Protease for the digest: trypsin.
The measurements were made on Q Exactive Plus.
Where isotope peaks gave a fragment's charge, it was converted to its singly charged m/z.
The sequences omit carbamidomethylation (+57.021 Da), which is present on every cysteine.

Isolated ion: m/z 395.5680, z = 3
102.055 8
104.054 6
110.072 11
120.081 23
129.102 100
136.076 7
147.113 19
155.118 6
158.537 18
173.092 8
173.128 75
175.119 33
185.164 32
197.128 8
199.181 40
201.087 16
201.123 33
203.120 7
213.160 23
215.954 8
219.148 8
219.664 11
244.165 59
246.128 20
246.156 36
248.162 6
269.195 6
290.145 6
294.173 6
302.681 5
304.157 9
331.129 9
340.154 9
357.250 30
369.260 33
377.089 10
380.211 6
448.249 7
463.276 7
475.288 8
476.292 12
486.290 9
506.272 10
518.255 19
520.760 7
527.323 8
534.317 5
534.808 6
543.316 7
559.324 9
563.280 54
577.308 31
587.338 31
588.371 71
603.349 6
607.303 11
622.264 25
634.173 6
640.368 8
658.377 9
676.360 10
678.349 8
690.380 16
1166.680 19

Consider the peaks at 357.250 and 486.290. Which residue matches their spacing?
The gap is 129.040, which matches glutamate (E), residue mass 129.043.

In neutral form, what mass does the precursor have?
M = (m/z − 1.00728) × 3 = 1183.682 Da.

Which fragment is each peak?
147.113 (y1+ +K) | 244.165 (y2+ +P) | 357.250 (y3+ +L) | 486.290 (y4+ +E) | 587.338 (y5+ +T) | 294.173 (y5++) | 658.377 (y6+ +A) | 543.316 (y10++) | 527.323 (b5+) | 129.102 (y1-H2O+) | 640.368 (y6-H2O+) | 534.317 (y10-H2O++) | 534.808 (y10-NH3++) | 102.055 (Imm-E)

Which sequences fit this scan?
VKAEVATELPK 99%